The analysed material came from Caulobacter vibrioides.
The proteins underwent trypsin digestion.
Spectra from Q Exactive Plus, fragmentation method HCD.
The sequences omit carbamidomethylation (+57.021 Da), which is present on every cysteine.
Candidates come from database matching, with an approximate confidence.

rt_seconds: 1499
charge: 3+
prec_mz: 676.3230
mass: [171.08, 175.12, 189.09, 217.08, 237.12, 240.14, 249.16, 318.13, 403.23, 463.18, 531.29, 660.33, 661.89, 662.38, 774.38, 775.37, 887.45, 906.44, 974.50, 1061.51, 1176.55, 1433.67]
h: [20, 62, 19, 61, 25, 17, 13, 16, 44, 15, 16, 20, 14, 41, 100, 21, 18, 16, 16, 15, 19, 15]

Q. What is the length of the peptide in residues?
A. A total of 17 residues.

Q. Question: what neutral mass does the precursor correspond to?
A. 2025.947 Da, the result of (m/z minus 1.00728) times 3.

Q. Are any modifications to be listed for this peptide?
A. None.

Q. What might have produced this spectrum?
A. TDTYIEKDSSINEQIDR
Probability correct: 99%

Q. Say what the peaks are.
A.
774.38,y6
175.12,y1
217.08,b2
403.23,y3
660.33,y5
189.09,a2
1176.55,y10
887.45,y7
974.50,y8
531.29,y4
318.13,b3
1433.67,y12
1061.51,y9
463.18,b4-H2O

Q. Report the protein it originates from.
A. UvrABC system protein B (uvrB, A0A0H3CCA9), residues 147 to 163.

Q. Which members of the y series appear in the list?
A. y1, y3, y4, y5, y6, y7, y8, y9, y10 and y12.